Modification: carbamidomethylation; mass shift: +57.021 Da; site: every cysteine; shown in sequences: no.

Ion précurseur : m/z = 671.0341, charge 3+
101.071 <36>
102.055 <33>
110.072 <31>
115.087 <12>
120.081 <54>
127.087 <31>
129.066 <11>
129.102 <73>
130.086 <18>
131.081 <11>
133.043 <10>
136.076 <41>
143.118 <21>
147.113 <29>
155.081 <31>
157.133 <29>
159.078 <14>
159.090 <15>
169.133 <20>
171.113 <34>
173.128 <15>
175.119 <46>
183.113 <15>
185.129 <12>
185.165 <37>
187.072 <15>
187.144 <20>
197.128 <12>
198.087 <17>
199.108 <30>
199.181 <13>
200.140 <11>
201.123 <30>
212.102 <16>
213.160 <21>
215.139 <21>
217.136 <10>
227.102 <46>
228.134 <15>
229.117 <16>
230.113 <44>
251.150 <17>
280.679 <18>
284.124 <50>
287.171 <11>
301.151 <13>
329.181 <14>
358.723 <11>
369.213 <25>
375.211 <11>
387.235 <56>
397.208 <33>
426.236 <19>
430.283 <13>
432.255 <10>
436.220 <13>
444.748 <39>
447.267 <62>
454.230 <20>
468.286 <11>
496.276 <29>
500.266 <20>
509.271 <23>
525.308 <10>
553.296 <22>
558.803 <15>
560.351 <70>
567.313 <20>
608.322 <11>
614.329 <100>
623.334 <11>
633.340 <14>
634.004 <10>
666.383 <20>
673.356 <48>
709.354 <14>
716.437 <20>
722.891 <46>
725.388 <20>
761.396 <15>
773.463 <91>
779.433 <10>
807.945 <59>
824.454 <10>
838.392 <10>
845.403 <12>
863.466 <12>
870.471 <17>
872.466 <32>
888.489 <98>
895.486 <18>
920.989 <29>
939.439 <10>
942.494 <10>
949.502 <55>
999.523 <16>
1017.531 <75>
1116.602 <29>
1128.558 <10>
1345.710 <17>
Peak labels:
| m/z | ion |
|---|---|
| 147.113 | y1 +K |
| 447.267 | y4 +GSR |
| 560.351 | y5 +L |
| 280.679 | y5^2 |
| 716.437 | y7 +GV |
| 358.723 | y7^2 |
| 773.463 | y8 +G |
| 387.235 | y8^2 |
| 888.489 | y9 +N(deam) |
| 444.748 | y9^2 |
| 1017.531 | y10 +E |
| 509.271 | y10^2 |
| 1116.602 | y11 +V |
| 558.803 | y11^2 |
| 1345.710 | y13 +TQ |
| 673.356 | y13^2 |
| 722.891 | y14^2 +V |
| 779.433 | y15^2 +L |
| 807.945 | y16^2 +G |
| 872.466 | y17^2 +E |
| 920.989 | y18^2 +P |
| 614.329 | y18^3 |
| 949.502 | y19^2 +G |
| 633.340 | y19^3 |
| 171.113 | b2 +IG |
| 397.208 | b4 +PE |
| 454.230 | b5 +G |
| 567.313 | b6 +L |
| 666.383 | b7 +V |
| 895.486 | b9 +TQ |
| 129.102 | y1-18 |
| 130.086 | y1-17 |
| 870.471 | y9-18 |
| 999.523 | y10-18 |
| 500.266 | y10-18^2 |
| 863.466 | y17-18^2 |
| 436.220 | b5-18 |
| 143.118 | a2 |
| 369.213 | a4 |
| 426.236 | a5 |
| 127.087 | GP-28 internal |
| 155.081 | GP internal |
| 173.128 | VT-28 internal |
| 183.113 | VT-18 internal |
| 185.165 | LV-28 internal |
| 187.072 | EG internal |
| 199.108 | PE-28 internal |
| 200.140 | QV-28 internal |
| 201.123 | VT internal |
| 212.102 | TQ-18 internal |
| 213.160 | LV internal |
| 227.102 | PE internal |
| 228.134 | QV internal |
| 229.117 | VE internal |
| 230.113 | TQ internal |
| 284.124 | GPE internal |
| 329.181 | VTQ internal |
| 496.276 | PEGLV internal |
| 101.071 | Q immonium |
| 102.055 | E immonium |
Candidates:
1. IGPEGLVTQVEN(deam)GGVLGSRK [0.99]
Monoisotopic mass: 2010.0746 Da; Backbone bonds with an ion: 15 of 19; Protein: Pyruvate kinase PKLR (PKLR, P30613); Position in protein: 231-250; Stretches of unproven order: T8-Q9, G14-V15, G17-R19

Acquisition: organism=Homo sapiens. Sample conditions: strain: primary erythroid progenitor (CFU-E) cells; material: whole cell lysate; clinical group: healthy donor; treatment: unstimulated, growth factor deprived; method: label-free LC-MS/MS, Q Exactive. Protein cleavage by trypsin. Spectra were acquired by HCD fragmentation.